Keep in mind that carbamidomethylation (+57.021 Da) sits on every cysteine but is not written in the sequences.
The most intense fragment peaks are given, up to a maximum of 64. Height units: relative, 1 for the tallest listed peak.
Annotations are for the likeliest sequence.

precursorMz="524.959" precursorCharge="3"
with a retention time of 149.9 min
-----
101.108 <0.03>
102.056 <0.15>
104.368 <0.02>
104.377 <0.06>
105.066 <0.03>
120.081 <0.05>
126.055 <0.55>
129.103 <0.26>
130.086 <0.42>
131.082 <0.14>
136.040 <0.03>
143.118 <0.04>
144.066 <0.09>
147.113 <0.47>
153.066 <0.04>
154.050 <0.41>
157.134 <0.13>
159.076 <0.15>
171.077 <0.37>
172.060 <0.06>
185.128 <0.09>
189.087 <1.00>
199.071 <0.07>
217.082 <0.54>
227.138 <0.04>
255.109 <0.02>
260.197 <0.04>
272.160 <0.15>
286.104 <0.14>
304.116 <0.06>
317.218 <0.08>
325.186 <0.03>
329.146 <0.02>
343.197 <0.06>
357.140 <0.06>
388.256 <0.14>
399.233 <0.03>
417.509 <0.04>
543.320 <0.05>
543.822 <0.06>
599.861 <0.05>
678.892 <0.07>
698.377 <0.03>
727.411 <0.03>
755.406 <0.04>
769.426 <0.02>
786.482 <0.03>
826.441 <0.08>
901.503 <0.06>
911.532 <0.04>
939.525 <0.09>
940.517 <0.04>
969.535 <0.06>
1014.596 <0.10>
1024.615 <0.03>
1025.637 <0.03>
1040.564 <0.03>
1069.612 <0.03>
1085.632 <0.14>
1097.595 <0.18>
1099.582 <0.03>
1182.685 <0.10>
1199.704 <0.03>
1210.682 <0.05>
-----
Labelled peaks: y1 +K 147.113; y2 +I 260.197; y3 +G 317.218; y4 +A 388.256; y7 +RIE 786.482; y8 +D 901.503; y9 +L 1014.596; y10 +A 1085.632; y10^2 543.320; y11^2 +L 599.861; y13^2 +SA 678.892; b2 +SE 217.082; b3 +S 304.116; y1-H2O 129.103; y1-NH3 130.086; b2-H2O 199.071; b3-H2O 286.104; b4-H2O 357.140; a2 189.087; int(SA-CO) 131.082; int(AL-CO) 157.134; int(SA) 159.076; int(AL) 185.128; int(SAL) 272.160; int(SALA) 343.197; int(RIE) 399.233; immonium K 101.108; immonium E 102.056
Sequence: SESALALDRIEAGIK
ID confidence: 0.99
Elemental formula: C67H117N19O24
Intensity explained: 62%
Bond coverage: 11 of 14
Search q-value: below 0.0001
Protein match: Glutathione hydrolase proenzyme (ggt_1, A0ABR4RG73)
Species: Bordetella bronchiseptica
Residues the ladder does not order: S1-E2, R9-E11

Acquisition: Species: Bordetella bronchiseptica. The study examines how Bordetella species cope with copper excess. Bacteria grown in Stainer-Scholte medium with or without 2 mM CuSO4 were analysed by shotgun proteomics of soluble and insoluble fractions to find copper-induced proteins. Conditions of this sample: material: cells; medium: Stainer-Scholte medium. The proteins had been digested by trypsin. Data were collected on Q Exactive.